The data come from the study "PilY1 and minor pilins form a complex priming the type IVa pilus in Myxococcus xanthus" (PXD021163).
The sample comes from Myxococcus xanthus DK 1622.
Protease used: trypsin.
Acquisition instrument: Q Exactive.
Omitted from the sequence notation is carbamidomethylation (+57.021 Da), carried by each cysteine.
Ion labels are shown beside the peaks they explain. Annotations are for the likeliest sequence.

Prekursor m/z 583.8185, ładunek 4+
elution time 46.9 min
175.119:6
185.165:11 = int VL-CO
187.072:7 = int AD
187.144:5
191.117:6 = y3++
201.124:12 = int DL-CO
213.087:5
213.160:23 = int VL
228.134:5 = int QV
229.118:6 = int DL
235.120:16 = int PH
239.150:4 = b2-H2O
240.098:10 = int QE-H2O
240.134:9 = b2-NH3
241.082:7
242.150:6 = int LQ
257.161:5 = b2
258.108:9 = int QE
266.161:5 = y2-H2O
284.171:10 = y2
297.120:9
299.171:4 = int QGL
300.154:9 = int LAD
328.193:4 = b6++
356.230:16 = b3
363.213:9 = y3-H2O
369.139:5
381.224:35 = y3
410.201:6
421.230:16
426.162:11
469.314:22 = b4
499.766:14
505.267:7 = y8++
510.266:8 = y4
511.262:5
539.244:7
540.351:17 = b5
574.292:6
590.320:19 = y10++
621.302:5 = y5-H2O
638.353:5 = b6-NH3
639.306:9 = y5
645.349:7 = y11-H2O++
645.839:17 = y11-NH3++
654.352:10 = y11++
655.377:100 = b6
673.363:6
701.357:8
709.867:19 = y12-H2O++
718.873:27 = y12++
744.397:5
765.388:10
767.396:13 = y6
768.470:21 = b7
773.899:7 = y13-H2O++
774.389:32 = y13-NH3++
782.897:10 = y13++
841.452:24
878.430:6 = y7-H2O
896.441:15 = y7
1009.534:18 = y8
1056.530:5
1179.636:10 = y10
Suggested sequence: KQVLADLQEQGLLEKEEPHK - 99%
Modified residues: none
Error: +0.6 ppm
Intensity explained: 80%
Backbone bonds with an ion: 16 of 19
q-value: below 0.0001
From protein: Valine--tRNA ligase (valS, Q1D3Z2)
Location: 325-344
Organism: Myxococcus xanthus